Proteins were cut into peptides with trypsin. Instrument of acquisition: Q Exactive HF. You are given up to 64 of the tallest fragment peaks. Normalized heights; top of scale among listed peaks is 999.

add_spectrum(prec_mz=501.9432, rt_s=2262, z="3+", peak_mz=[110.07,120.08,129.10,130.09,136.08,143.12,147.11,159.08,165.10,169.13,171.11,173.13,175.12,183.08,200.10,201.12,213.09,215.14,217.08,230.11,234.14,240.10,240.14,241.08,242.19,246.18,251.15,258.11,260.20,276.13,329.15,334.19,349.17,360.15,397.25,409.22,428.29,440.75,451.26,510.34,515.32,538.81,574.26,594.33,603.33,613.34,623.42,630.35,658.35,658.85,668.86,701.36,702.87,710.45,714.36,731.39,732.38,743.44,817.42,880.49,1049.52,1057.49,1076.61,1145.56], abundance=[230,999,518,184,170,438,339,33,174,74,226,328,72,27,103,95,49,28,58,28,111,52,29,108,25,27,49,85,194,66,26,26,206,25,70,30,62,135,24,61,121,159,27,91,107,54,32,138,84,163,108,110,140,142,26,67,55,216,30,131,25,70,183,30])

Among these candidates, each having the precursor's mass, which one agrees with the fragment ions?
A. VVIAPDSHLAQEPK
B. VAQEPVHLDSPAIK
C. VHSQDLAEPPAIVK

B
In terms of matched b and y ions, the counts are 2 for A, 13 for B and 4 for C.

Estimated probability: 99%
Ions assigned: 129.10 -> y1-H2O, 143.12 -> a2, 147.11 -> y1, 110.07 -> Imm-H, 171.11 -> b2, 743.44 -> y7, 260.20 -> y2, 130.09 -> y1-NH3, 1076.61 -> y10, 658.85 -> y12-NH3²⁺, 538.81 -> y10²⁺, 702.87 -> y13²⁺, 630.35 -> y6, 440.75 -> y8²⁺, 880.49 -> y8, 515.32 -> y5, 603.33 -> y11²⁺, 200.10 -> internal AQ, 594.33 -> y11-H2O²⁺, 258.11 -> internal QE, 658.35 -> y12-H2O²⁺, 428.29 -> y4, 240.10 -> internal QE-H2O, 251.15 -> internal HL, 230.11 -> internal QE-CO, 334.19 -> internal PVH, 329.15 -> internal AQE, 242.19 -> y2-H2O